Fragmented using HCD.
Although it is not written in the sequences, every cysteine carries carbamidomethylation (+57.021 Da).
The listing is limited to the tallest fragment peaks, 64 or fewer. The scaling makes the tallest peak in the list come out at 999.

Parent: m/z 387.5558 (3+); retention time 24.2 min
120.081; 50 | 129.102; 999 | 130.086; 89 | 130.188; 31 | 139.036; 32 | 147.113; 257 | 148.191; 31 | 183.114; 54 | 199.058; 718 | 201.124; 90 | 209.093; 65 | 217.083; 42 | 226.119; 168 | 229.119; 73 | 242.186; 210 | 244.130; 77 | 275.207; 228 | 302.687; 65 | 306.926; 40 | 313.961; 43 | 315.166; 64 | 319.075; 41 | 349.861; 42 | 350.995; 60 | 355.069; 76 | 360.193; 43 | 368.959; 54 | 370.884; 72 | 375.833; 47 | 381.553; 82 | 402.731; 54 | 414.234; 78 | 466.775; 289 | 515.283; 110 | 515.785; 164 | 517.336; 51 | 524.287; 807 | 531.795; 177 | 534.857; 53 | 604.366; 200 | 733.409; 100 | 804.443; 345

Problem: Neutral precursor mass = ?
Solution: The m/z less the proton mass (1.00728), all multiplied by 3, is 1159.646 Da.

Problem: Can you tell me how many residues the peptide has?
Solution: Its length is 10 residues.

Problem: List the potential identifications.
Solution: LDKAESEIKK [99%]

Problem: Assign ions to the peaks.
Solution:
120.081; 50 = ? | 129.102; 999 = y1-H2O+ | 130.086; 89 = y1-NH3+ | 130.188; 31 = ? | 139.036; 32 = ? | 147.113; 257 = y1+ | 148.191; 31 = ? | 183.114; 54 = ? | 199.058; 718 = ? | 201.124; 90 = a2+ | 209.093; 65 = ? | 217.083; 42 = ES internal | 226.119; 168 = ? | 229.119; 73 = b2+ | 242.186; 210 = IK internal | 244.130; 77 = DK internal | 275.207; 228 = y2+ | 302.687; 65 = y5++ | 306.926; 40 = ? | 313.961; 43 = ? | 315.166; 64 = DKA internal | 319.075; 41 = ? | 349.861; 42 = y9+++ | 350.995; 60 = ? | 355.069; 76 = ? | 360.193; 43 = ? | 368.959; 54 = ? | 370.884; 72 = ? | 375.833; 47 = ? | 381.553; 82 = p-H2O+++ | 402.731; 54 = y7++ | 414.234; 78 = ? | 466.775; 289 = y8++ | 515.283; 110 = y9-H2O++ | 515.785; 164 = ? | 517.336; 51 = y4+ | 524.287; 807 = y9++ | 531.795; 177 = ? | 534.857; 53 = ? | 604.366; 200 = y5+ | 733.409; 100 = y6+ | 804.443; 345 = y7+